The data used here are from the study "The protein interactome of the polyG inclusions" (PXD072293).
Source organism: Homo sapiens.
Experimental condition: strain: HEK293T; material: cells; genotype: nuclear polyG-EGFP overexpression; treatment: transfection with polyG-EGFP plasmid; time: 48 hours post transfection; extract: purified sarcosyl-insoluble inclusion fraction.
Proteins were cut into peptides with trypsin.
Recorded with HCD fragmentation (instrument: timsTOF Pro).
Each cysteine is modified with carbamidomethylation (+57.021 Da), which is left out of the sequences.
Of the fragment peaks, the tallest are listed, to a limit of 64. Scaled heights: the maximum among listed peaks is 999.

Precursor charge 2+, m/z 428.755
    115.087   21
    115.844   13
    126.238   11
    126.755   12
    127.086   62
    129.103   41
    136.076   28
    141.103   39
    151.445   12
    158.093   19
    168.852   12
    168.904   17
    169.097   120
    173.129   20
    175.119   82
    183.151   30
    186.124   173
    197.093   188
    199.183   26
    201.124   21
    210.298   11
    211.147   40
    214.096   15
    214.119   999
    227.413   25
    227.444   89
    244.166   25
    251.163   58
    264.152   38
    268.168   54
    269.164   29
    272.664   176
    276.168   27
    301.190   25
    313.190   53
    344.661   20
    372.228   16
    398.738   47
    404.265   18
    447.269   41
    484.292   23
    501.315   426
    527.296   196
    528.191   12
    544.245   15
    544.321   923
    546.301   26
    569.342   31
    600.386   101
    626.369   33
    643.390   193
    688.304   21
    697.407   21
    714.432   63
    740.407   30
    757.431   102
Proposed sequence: VNVPK(+43.01)TR (prob. 90%)
Intensity explained: 66% | Bond coverage: 6 of 6 | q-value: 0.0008
Peak annotations: {"175.12": "y1", "276.17": "y2", "447.27": "y3", "544.32": "y4", "272.66": "y4 2+", "643.39": "y5", "757.43": "y6", "214.12": "b2", "313.19": "b3", "158.09": "y1-NH3", "527.30": "y4-NH3", "264.15": "y4-NH3 2+", "626.37": "y5-NH3", "740.41": "y6-NH3", "197.09": "b2-NH3", "186.12": "a2"}